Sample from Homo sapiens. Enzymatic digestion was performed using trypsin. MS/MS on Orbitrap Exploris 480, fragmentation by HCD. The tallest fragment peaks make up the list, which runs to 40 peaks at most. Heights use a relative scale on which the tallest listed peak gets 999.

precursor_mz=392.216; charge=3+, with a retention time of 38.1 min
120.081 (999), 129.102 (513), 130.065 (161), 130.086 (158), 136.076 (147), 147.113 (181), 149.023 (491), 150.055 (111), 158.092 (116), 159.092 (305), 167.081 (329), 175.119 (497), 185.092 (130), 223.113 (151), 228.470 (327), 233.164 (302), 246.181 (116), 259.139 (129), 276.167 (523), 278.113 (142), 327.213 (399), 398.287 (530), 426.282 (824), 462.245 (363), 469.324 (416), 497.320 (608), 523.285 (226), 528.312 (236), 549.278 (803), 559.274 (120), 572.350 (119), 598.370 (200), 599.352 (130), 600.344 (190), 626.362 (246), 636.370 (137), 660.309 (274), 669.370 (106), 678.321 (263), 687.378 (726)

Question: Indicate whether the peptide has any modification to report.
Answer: No, none.

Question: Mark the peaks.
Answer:
- y1 +R, 175.12
- y2 +T, 276.17
- y3 +W, 462.25
- y4 +S, 549.28
- y5 +E, 678.32
- b3 +RLG, 327.21
- b4 +V, 426.28
- b5 +A, 497.32
- b6 +E, 626.36
- y1-NH3, 158.09
- y2-NH3, 259.14
- y3-NH3²⁺, 223.11
- y5-H2O, 660.31
- a4, 398.29
- a5, 469.32
- a6, 598.37
- imm. W, 159.09

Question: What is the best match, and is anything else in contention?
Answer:
1. RLGVAESWTR (prob. 99%)

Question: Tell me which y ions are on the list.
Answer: y1, y2, y3, y4 and y5.

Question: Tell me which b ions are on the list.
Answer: b3, b4, b5 and b6.

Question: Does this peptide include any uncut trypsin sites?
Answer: 1, C-terminal to R1.